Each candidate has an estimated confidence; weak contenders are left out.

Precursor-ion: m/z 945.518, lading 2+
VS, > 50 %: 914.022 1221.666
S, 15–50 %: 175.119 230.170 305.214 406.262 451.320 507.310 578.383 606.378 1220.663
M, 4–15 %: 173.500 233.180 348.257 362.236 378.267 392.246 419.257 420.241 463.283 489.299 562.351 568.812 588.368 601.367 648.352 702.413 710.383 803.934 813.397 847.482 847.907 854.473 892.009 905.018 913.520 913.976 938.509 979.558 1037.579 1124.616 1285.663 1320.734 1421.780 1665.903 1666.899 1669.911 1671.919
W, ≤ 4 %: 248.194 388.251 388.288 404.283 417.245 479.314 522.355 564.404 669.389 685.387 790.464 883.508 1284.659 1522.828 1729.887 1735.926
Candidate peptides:
#1 [TMTpro]-TTVPSGPPM[Oxidation]TAILER - 99%
Modified residues: a TMTpro tag on the N-terminus and oxidation on M9; Explained intensity: 39%; Bond coverage: 9 of 14; Species: Rattus norvegicus; Order not fixed by the main ion series: P4-S5, P7-M9, A11-I12, L13-E14
Peaks accounted for: 175.119 [y1+]; 305.214 [cleaved tag]; 378.267 [a1+]; 406.262 [b1+]; 417.245 [y3+]; 479.314 [a2+]; 489.299 [b2-H2O+]; 507.310 [b2+]; 578.383 [a3+]; 588.368 [b3-H2O+]; 601.367 [y5+]; 606.378 [b3+]; 685.387 [y6-NH3+]; 702.413 [y6+]; 790.464 [b5+]; 847.482 [b6+]; 913.520 [prec-CH4SO++]; 979.558 [y9-CH4SO+]; 1220.663 [y12-CH4SO+]; 1284.659 [y12+]

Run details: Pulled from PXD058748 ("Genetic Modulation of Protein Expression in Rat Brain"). Species: Rattus norvegicus. The sample: material: whole brain. Digested with trypsin. Fragment spectra were generated by HCD and measured on Orbitrap Fusion.